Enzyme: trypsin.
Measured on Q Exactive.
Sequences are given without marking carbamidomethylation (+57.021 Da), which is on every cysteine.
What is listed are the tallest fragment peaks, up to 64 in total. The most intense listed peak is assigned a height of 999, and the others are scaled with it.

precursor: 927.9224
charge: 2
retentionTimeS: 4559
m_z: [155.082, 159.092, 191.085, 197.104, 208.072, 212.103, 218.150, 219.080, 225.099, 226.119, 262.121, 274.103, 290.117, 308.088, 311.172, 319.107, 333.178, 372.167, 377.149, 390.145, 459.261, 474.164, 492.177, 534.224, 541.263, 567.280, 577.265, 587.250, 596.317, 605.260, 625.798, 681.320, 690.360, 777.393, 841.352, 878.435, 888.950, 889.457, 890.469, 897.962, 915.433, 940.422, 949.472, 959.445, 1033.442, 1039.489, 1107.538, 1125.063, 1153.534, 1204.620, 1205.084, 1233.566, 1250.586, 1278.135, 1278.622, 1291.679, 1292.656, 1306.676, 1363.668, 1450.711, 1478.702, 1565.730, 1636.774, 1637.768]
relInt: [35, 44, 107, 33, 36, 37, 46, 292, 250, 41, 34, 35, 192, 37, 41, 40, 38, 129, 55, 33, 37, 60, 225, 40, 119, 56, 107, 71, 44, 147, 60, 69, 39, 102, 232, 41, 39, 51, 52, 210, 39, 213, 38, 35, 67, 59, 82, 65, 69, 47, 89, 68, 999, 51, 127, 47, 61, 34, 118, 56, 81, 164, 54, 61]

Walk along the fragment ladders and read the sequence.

The precursor, m/z 927.9224 with charge state 2+, has neutral mass 1853.830 Da.

y fragments, read from the C-terminus, starting with one water and one proton (19.018):
y2 218.150: +199.132 = maybe A + K; order not shown
y3 333.178: +115.028 = D
y5 567.280: +234.102 = maybe A + Y, or F + S, or H + P; order not shown
y6 681.320: +114.040 = N
y7 841.352: +160.032 = C(+57.02)
y8 940.422: +99.070 = V
y9 1039.489: +99.067 = V
y10 1153.534: +114.045 = N
y11 1250.586: +97.052 = P
y12 1363.668: +113.082 = L/I
y13 1478.702: +115.034 = D
y14 1565.730: +87.028 = S
y15 1636.774: +71.044 = A
The last y ion falls 218.06 short of MH+, which corresponds to maybe A + M(+15.99), or M + S; order not shown

b series | from N-terminus | start H+ (1.007):
b2 219.080: +218.073 = maybe A + M(+15.99), or M + S; order not shown
b3 290.117: +71.037 = A
b4 377.149: +87.032 = S
b5 492.177: +115.028 = D
b6 605.260: +113.083 = L/I
b? 915.433: +310.173 = residues not identified by this step

Reading, N- to C-terminus: [218.073 Da]ASDLPNVVCN[234.102 Da]D[199.132 Da] (unresolved stretches are given as masses). Each L may be isoleucine.

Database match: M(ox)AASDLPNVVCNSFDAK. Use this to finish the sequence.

- M(ox)A: calculated 218.073, observed 218.073
- SF: calculated 234.100, observed 234.102
- AK: calculated 199.132, observed 199.132
The whole peptide comes to 1853.829 Da, against 1853.830 measured.

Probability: 99%
Ion assignments: 218.150 y2, 333.178 y3, 567.280 y5, 681.320 y6, 841.352 y7, 940.422 y8, 1039.489 y9, 1153.534 y10, 577.265 y10 2+, 1250.586 y11, 625.798 y11 2+, 1363.668 y12, 1478.702 y13, 1565.730 y14, 1636.774 y15, 219.080 b2, 290.117 b3, 377.149 b4, 492.177 b5, 605.260 b6, 915.433 b9, 1233.566 y11-NH3, 155.082 b2-CH4SO, 226.119 b3-CH4SO, 474.164 b5-H2O, 541.263 b6-CH4SO, 587.250 b6-H2O, 191.085 a2, 262.121 a3, 212.103 int. PN, 274.103 int. ASD, 311.172 int. PNV, 1637.768 y15 M+1